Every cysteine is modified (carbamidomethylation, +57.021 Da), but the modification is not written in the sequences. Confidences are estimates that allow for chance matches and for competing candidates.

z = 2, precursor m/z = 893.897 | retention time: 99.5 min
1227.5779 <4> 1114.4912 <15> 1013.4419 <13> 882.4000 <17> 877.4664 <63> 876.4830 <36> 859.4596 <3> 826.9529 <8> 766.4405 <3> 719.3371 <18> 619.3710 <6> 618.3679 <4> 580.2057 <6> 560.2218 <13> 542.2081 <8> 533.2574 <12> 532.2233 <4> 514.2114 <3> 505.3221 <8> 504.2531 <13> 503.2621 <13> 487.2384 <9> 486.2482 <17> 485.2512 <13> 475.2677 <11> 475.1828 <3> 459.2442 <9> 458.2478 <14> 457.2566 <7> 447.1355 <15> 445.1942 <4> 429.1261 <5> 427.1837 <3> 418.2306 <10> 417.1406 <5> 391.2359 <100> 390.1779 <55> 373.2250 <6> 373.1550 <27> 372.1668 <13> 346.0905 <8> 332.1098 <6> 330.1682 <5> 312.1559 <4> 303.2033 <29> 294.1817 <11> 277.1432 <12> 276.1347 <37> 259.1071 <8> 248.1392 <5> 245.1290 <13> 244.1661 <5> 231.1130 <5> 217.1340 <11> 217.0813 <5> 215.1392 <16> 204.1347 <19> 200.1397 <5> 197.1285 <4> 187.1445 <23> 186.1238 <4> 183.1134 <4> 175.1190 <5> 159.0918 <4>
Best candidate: unknown
Observed mass: 1785.779 Da

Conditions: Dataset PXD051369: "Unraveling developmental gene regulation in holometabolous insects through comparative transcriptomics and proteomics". Sample species: Bombyx mori. Sample conditions: material: whole animal; time: egg, freshly laid (white); stage: egg. Peptides were generated by digestion with trypsin. Instrument and fragmentation method: Orbitrap Exploris 480, HCD.